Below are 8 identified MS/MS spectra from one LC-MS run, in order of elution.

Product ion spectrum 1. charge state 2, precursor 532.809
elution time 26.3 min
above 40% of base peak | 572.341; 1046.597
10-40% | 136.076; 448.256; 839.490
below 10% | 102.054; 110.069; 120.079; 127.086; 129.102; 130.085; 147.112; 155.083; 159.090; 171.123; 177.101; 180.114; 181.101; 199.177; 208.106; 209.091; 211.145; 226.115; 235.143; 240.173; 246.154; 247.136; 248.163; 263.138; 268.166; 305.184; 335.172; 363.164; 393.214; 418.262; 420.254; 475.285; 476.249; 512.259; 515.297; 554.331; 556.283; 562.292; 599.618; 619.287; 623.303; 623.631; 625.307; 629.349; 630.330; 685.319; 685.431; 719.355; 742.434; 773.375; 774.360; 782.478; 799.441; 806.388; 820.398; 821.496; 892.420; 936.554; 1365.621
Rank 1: QPGPLPGIGTK - almost certain
Monoisotopic mass: 1063.6026 Da | Source protein: Lactoylglutathione lyase (E5676_scaffold255G006420, A0A5D3CNL5)
Ion assignments: 572.341 y6 | 839.490 y9 | 305.184 y3 | 476.249 b5-NH3 | 208.106 b2-H2O | 554.331 y6-H2O | 155.083 internal PG | 363.164 b4-NH3 | 209.091 b2-NH3 | 268.166 internal GPL | 147.112 y1 | 799.441 b9-H2O | 685.431 y7 | 475.285 y5 | 936.554 y10 | 782.478 y8 | 129.102 y1-H2O | 420.254 y9^2+ | 742.434 b8-H2O | 630.330 b7-NH3 | 418.262 y4 | 211.145 internal PL | 248.163 y2 | 127.086 internal PG-CO | 226.115 b2 | 130.085 y1-NH3 | 629.349 b7-H2O | 821.496 y9-H2O

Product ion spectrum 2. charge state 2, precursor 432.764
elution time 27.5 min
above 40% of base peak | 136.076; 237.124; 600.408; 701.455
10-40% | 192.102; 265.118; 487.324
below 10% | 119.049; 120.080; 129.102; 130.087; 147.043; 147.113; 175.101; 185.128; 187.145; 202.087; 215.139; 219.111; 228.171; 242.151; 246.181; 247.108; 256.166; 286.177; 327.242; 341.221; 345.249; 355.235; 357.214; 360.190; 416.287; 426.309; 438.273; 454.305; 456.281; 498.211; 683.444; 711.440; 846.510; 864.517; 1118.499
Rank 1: YTLAAVVK - almost certain
Monoisotopic mass: 863.5117 Da | Source protein: Cysteine proteinase inhibitor 1 (E5676_scaffold202G002010, A0A5A7SH83)
Ion assignments: 600.408 y6 | 701.455 y7 | 136.076 Y immonium | 237.124 a2 | 265.118 b2 | 487.324 y5 | 247.108 b2-H2O | 246.181 y2 | 416.287 y4 | 360.190 b3-H2O | 864.517 p | 147.113 y1 | 355.235 internal LAAV | 345.249 y3 | 256.166 internal LAA | 327.242 y3-H2O | 683.444 y7-H2O | 341.221 internal AAVV | 357.214 internal TLAA | 187.145 internal TL-CO | 242.151 internal AAV | 185.128 internal LA | 215.139 internal TL | 129.102 y1-H2O | 286.177 internal TLA | 130.087 y1-NH3 | 228.171 y2-H2O

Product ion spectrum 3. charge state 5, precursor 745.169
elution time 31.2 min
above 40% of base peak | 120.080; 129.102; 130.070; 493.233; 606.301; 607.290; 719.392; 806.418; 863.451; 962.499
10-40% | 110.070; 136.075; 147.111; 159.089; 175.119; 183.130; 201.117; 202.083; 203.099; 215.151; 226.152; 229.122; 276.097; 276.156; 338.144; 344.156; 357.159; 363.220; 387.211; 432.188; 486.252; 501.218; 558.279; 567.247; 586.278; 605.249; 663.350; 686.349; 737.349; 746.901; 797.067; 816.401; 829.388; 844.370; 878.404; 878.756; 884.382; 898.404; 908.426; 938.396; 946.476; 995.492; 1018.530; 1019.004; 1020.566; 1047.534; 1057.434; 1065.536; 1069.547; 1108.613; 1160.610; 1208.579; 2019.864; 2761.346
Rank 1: KPHHISNASSDKIHGVDLHEGEWGQVGSIIC(cam)WK - highly likely
Monoisotopic mass: 3720.8219 Da | Source protein: MLP-like protein 43 isoform X2 (E5676_scaffold577G00060, A0A5D3DIZ6)
Ion assignments: 863.451 y7 | 806.418 y6 | 129.102 y1-H2O | 962.499 y8 | 606.301 y4 | 719.392 y5 | 226.152 b2 | 363.220 b3 | 110.070 H immonium | 147.111 y1 | 159.089 W immonium | 797.067 b22^3+ | 946.476 y25^3+

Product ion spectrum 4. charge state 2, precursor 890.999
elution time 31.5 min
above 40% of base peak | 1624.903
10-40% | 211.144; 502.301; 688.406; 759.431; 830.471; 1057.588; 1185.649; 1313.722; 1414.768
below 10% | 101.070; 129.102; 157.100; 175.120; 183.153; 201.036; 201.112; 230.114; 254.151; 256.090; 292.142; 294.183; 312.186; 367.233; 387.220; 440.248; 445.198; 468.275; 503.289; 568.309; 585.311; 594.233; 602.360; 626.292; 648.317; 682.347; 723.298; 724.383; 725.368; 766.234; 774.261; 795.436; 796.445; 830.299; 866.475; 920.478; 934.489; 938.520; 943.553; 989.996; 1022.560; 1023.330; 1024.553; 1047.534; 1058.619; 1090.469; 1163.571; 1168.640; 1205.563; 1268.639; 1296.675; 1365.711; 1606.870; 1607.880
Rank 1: GVPLTQQNLAASVQNIK - almost certain
Monoisotopic mass: 1779.9843 Da | Source protein: Oxalate--CoA ligase (E6C27_scaffold44G002700, A0A5A7THK1)
Ion assignments: 1624.903 y15 | 1414.768 y13 | 1313.722 y12 | 830.471 y8 | 1185.649 y11 | 688.406 y6 | 759.431 y7 | 1057.588 y10 | 211.144 internal PL | 502.301 y4 | 943.553 y9 | 682.347 internal PLTQQN | 1296.675 y12-NH3 | 1168.640 y11-NH3 | 1607.880 y15-NH3 | 568.309 internal PLTQQ | 440.248 internal PLTQ | 367.233 b4 | 934.489 b9-NH3 | 1606.870 y15-H2O | 129.102 a2 | 254.151 b3 | 1022.560 b10 | 101.070 Q immonium | 468.275 b5 | 157.100 b2 | 230.114 internal TQ

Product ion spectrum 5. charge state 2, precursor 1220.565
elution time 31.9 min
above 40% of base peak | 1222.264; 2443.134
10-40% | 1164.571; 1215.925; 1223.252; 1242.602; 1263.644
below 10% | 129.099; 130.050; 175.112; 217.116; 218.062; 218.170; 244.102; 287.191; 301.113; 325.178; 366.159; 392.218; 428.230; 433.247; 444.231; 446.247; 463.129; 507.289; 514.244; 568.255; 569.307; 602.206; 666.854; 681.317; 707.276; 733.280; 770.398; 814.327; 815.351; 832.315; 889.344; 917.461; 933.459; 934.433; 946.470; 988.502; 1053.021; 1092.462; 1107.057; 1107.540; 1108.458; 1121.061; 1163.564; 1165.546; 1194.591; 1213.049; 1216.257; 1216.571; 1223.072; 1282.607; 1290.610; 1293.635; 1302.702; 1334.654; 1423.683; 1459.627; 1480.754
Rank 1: GC(cam)EDTGLVQFAVTEYSNHEKR - highly likely
Monoisotopic mass: 2439.1125 Da | Source protein: Dimeric phloem specific lectin PP2 (E5676_scaffold302G00020, A0A5D3CK31)
Ion assignments: 933.459 y7 | 1163.564 y9 | 733.280 b7 | 770.398 y6 | 1480.754 y12 | 218.062 b2 | 814.327 b8-H2O | 569.307 y4

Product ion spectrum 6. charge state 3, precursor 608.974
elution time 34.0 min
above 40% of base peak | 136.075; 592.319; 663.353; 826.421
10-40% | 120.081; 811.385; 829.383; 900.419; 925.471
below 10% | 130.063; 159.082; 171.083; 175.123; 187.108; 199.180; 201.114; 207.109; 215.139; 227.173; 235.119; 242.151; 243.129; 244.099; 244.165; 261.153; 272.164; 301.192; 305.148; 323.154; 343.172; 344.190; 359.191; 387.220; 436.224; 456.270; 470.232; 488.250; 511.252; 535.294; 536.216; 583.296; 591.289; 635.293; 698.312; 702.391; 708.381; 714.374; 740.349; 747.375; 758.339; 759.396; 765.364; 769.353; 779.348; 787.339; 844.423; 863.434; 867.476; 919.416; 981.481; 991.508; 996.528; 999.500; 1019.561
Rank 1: IEEELGSAAVYAGVNFR - highly likely
Monoisotopic mass: 1823.9054 Da
Ion assignments: 826.421 y7 | 592.319 y5 | 663.353 y6 | 136.075 Y immonium | 900.419 b9 | 925.471 y8 | 829.383 b8 | 811.385 b8-H2O | 120.081 F immonium | 535.294 y4 | 996.528 y9 | 740.349 b7-H2O | 215.139 a2 | 243.129 b2 | 758.339 b7 | 436.224 y3 | 981.481 b10-H2O | 999.500 b10

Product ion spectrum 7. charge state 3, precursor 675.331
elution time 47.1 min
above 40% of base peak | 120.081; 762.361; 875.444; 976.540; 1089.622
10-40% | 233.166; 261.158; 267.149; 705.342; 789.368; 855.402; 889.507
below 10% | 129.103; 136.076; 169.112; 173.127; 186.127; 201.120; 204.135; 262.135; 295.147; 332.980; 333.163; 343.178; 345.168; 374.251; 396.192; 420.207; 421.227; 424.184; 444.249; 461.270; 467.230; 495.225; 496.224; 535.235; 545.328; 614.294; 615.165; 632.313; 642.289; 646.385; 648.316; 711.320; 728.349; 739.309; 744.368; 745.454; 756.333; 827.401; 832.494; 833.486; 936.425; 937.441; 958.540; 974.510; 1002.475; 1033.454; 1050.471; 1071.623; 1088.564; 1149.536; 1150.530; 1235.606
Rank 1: FFPYYAFNVLGGLDSEGK - almost certain
Monoisotopic mass: 2022.9727 Da | Source protein: Proteasome subunit beta (E5676_scaffold434G003970, A0A5D3D235)
Ion assignments: 762.361 y8 | 875.444 y9 | 120.081 F immonium | 267.149 a2 | 705.342 y7 | 789.368 b6 | 756.333 internal PYYAFN | 642.289 internal PYYAF | 295.147 b2 | 420.207 y4 | 936.425 b7 | 424.184 internal PYY | 535.235 y5 | 974.510 y10 | 495.225 internal PYYA | 1033.454 b8-NH3 | 1050.471 b8 | 1088.564 y11 | 204.135 y2 | 1235.606 y12 | 136.076 Y immonium | 648.316 y6 | 1149.536 b9 | 129.103 y1-H2O

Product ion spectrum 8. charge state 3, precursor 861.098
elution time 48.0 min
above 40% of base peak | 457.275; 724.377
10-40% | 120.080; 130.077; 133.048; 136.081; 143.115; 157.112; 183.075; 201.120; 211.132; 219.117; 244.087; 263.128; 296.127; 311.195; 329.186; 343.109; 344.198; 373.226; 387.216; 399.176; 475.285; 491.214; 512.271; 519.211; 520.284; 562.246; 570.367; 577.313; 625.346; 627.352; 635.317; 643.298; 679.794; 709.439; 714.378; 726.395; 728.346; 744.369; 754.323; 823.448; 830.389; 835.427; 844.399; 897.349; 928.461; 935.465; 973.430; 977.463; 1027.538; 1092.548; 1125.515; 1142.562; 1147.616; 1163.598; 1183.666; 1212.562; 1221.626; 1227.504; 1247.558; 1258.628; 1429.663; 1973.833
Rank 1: SDVPIITPSELSEADGFVFGFPTR - highly likely
Monoisotopic mass: 2580.2748 Da | Source protein: NAD(P)H dehydrogenase (quinone) (E5676_scaffold68G00590, A0A5A7SHW2)
Ion assignments: 724.377 y6 | 1142.562 y10 | 823.448 b8 | 120.080 F immonium | 512.271 b5 | 577.313 y5 | 1027.538 y9 | 625.346 b6 | 726.395 b7 | 373.226 y3 | 928.461 y17^2+ | 1125.515 y10-NH3 | 1429.663 y13 | 1221.626 b12-H2O | 520.284 y4

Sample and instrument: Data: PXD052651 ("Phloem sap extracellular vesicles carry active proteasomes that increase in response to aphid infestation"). Sample organism: Cucumis melo var. momordica. The sample: material: phloem sap extracellular vesicles. Digested with trypsin. MS/MS acquired on TripleTOF 5600.